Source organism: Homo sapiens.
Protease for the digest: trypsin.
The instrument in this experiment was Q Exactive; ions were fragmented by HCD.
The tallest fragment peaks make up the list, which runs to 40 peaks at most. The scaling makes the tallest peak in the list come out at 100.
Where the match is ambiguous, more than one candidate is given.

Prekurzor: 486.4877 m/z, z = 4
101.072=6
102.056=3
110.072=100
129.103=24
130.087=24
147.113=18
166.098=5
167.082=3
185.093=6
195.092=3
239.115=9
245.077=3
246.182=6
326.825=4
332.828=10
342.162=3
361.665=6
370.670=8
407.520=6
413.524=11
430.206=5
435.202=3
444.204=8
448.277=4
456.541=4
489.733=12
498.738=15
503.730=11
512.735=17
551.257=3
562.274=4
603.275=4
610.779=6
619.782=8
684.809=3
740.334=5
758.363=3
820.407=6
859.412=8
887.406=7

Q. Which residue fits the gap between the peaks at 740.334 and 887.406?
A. The gap is 147.072, which matches phenylalanine (F), residue mass 147.068.

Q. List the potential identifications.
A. HTTERDFHVDEQTTVK (prob. 99%)

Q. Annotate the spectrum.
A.
147.113 y1+
246.182 y2+
448.277 y4+
820.407 y7+
239.115 b2+
740.334 b6+
370.670 b6++
887.406 b7+
444.204 b7++
512.735 b8++
342.162 b8+++
562.274 b9++
619.782 b10++
413.524 b10+++
456.541 b11+++
129.103 y1-H2O+
130.087 y1-NH3+
361.665 b6-H2O++
435.202 b7-H2O++
503.730 b8-H2O++
610.779 b10-H2O++
859.412 a7+
245.077 internal DE
101.072 imm. Q
102.056 imm. E
110.072 imm. H

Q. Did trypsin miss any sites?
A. The missed-cleavage count is 1, with no cut after R5.